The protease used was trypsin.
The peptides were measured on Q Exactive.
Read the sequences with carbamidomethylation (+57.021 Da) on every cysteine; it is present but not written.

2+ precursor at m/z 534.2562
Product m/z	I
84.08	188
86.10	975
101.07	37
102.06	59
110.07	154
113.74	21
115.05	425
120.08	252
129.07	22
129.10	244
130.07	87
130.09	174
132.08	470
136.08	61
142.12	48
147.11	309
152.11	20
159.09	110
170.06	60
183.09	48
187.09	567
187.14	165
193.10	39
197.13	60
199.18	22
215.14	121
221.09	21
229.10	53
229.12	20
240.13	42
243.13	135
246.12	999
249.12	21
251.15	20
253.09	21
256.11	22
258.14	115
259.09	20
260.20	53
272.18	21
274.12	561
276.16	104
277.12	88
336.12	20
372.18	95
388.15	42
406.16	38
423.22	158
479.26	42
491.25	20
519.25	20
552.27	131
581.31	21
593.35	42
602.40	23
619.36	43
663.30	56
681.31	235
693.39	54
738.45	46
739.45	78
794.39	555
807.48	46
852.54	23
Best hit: SWLEEFEK (prob. 0.99)
Mods: none
Formula: C50H70N10O16
Error: +0.7 ppm
Share of listed intensity explained: 66%
Bonds covered: 6 of 7
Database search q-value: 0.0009
Ions assigned: a2 246.12, Imm-L/I 86.10, b2 274.12, y6 794.39, y1 147.11, Imm-F 120.08, y1-H2O 129.10, y5 681.31, Imm-K-NH3 84.08, y1-NH3 130.09, y3 423.22, internal LE 243.13, y4 552.27, internal LE-CO 215.14, y2-H2O 258.14, Imm-W 159.09, y2 276.16, internal LEE 372.18, internal EF 277.12, Imm-E 102.06, y5-H2O 663.30, internal EEF-H2O 388.15, internal EEF 406.16, b2-H2O 256.11, internal EF-CO 249.12, internal EE 259.09, internal LEEF 519.25